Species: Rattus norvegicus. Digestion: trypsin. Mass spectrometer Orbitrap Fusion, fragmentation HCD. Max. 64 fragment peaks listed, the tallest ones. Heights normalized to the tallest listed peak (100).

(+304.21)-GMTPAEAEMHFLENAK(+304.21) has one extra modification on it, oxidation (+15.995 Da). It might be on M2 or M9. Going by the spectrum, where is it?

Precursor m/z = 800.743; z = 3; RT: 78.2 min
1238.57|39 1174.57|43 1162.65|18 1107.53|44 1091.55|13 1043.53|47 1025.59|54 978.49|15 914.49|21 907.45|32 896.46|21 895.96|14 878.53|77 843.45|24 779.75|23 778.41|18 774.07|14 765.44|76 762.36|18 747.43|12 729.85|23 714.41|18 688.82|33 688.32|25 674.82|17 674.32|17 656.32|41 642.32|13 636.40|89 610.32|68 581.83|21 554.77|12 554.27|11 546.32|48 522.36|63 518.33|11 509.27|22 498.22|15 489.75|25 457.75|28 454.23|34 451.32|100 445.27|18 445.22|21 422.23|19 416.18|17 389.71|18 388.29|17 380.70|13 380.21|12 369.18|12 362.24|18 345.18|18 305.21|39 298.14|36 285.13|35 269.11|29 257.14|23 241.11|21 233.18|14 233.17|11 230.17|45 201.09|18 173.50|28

Modified at M2: (+304.21)-GM(+15.99)TPAEAEMHFLENAK(+304.21). What is seen for b3+ at 610.32, b6+ at 907.45 and b8+ at 1107.53 fits M2 and does not fit M9.

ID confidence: very high, 99%
Ion assignments: [(201.09, "int. AE"), (241.11, "int. MH-CO"), (257.14, "int. HF-CO"), (269.11, "int. MH"), (285.13, "int. HF"), (298.14, "int. PAE"), (305.21, "tag ion"), (362.24, "b1+"), (369.18, "int. PAEA"), (416.18, "int. MHF"), (445.27, "b2-CH4SO+"), (451.32, "y1+"), (498.22, "int. PAEAE"), (509.27, "b2+"), (522.36, "y2+"), (546.32, "b3-CH4SO+"), (581.83, "y7++"), (610.32, "b3+"), (636.40, "y3+"), (688.32, "b10++"), (688.82, "b10++ isotope"), (714.41, "b5-CH4SO+"), (747.43, "y4-H2O+"), (765.44, "y4+"), (778.41, "b5+"), (843.45, "b6-CH4SO+"), (878.53, "y5+"), (895.96, "y13++"), (896.46, "y13++ isotope"), (907.45, "b6+"), (914.49, "b7-CH4SO+"), (978.49, "b7+"), (1025.59, "y6+"), (1043.53, "b8-CH4SO+"), (1107.53, "b8+"), (1162.65, "y7+"), (1174.57, "b9-CH4SO+"), (1238.57, "b9+")]